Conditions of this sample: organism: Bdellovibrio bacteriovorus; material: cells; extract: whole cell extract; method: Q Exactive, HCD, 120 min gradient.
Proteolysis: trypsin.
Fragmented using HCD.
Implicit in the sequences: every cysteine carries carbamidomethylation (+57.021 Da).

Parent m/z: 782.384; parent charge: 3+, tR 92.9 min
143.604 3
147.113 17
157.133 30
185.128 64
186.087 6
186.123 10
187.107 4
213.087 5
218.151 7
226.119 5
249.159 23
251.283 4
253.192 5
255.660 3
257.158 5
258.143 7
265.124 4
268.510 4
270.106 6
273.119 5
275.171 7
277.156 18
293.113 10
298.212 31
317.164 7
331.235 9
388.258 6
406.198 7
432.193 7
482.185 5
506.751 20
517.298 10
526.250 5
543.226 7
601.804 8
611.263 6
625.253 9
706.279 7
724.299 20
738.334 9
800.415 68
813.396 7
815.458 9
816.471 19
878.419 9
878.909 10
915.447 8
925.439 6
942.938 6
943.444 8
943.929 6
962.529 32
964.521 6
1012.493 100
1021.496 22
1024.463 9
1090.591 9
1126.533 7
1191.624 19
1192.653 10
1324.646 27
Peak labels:
147.113: y1
157.133: a2
185.128: b2
186.123: internal GK
213.087: internal DP
249.159: internal LY-CO
258.143: y2-NH3
270.106: internal PDG
275.171: y2
277.156: internal LY
293.113: internal YE
298.212: b3
317.164: internal MGK
388.258: y3
406.198: internal LYE
432.193: internal MGKD
506.751: y9++
517.298: y4
800.415: y7
878.419: y16++
915.447: y8
942.938: y17++
943.444: y17++ 13C
1012.493: y9
1021.496: b9
1024.463: y18++
1126.533: y10
1324.646: y12
Possible sequences:
1. LALYEMGKDPTNPDGPEEIQK (0.99)
Calculated mass: 2344.1257 Da | Matched intensity: 67% | Cleavages seen: 13 of 20 | Source protein: Cyclic nucleotide-binding domain-containing protein (B9G79_04845, A0A1Z3N652) | Protein's organism: Bdellovibrio bacteriovorus | Residues the ladder does not order: L1-A2, M6-D9, P10-T11, G15-E17